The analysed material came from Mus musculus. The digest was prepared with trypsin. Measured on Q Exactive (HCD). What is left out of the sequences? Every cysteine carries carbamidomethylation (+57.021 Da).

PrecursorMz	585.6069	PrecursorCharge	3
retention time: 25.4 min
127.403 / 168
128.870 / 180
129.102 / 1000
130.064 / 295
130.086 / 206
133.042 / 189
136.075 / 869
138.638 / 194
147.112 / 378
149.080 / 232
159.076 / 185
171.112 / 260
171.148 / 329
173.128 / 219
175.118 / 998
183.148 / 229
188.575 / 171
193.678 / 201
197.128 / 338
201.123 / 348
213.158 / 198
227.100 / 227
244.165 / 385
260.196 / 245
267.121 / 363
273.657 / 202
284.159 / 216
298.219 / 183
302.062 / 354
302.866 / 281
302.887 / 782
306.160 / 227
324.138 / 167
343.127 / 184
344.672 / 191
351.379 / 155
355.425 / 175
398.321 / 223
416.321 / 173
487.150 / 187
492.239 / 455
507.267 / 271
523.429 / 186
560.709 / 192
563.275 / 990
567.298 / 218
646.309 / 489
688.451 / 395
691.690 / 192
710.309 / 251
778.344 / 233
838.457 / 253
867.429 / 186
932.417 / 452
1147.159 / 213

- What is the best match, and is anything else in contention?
  LSEKETEDLM(ox)AWMR, very strong

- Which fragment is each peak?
  m/z 173.13: a2
m/z 175.12: y1
m/z 201.12: b2
m/z 306.16: y2
m/z 492.24: y3
m/z 563.28: y4
m/z 646.31: y5-CH4SO
m/z 710.31: y5
m/z 932.42: b8

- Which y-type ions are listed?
  y1, y2, y3, y4 and y5.

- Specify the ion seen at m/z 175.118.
  m/z 175.118 is labelled y1, which refers to the last residue (R), charge 1+.

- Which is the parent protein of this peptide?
  Heat shock protein 75 kDa, mitochondrial (Trap1, Q9CQN1), residues 576 to 589.

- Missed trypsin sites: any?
  1 missed: after K4.